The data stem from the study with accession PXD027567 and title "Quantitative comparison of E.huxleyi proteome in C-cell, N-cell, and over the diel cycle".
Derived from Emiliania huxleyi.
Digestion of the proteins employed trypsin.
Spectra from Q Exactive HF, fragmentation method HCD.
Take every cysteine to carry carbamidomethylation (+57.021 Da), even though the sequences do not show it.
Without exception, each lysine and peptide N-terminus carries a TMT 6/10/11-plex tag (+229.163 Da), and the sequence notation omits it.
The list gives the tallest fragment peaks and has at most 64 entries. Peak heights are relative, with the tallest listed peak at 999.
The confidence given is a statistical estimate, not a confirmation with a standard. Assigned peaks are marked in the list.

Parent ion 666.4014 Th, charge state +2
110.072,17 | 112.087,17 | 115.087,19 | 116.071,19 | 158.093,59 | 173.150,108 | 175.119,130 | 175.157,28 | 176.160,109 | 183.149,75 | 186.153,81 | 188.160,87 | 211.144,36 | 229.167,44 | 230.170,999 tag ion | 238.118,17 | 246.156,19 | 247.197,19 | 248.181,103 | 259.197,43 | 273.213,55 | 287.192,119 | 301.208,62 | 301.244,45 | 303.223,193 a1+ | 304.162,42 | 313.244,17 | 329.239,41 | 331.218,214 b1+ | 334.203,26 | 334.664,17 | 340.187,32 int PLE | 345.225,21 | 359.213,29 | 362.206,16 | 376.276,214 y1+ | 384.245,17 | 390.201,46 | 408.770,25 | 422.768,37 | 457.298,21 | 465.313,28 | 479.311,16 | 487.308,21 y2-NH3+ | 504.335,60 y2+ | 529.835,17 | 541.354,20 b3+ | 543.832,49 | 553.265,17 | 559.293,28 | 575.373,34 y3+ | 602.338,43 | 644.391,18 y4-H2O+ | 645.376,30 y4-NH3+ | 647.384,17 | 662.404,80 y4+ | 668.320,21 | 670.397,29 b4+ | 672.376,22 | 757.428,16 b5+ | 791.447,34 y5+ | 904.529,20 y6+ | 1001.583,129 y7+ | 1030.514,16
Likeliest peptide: TPLESAQK
P(correct): 99%
Chemical formula: C53[13C]8H104N12[15N]2O18
Share of listed intensity explained: 52%
Bonds covered: 7 of 7
Residues whose order the peaks leave open: none